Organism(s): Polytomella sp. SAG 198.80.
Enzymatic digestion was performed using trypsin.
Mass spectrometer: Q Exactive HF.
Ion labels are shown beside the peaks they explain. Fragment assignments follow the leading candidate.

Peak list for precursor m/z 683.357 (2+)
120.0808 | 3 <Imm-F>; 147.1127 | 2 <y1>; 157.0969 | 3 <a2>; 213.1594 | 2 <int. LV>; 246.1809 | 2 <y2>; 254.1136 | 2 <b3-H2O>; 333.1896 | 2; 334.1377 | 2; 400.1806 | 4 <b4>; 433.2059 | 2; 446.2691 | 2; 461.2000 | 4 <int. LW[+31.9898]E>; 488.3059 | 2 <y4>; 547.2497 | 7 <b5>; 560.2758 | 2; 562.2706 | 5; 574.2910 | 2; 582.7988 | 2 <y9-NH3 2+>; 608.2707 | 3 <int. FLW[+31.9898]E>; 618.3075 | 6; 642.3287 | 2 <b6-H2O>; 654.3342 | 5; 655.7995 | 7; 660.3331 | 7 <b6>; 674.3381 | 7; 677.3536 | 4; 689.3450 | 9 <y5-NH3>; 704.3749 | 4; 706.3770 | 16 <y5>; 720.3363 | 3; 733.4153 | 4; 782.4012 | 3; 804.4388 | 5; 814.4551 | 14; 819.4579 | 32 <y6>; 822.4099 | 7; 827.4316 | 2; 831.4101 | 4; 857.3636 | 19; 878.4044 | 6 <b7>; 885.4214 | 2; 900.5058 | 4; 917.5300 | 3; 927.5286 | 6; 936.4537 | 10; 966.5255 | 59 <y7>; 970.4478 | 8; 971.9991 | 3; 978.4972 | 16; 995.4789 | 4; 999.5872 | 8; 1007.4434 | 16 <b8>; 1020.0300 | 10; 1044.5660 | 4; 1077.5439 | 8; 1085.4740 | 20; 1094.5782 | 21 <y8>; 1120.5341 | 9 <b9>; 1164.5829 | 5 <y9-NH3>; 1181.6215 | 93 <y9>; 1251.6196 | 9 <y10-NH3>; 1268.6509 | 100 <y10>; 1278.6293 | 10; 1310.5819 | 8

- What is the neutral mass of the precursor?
  The calculation (m/z − 1.00728) × 2 returns 1364.699 Da.

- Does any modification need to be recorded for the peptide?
  Yes. On the peptide: dioxidation on W7.

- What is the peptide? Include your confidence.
  PSSQFLW[+31.9898]ELVK
Confidence in the match: 90%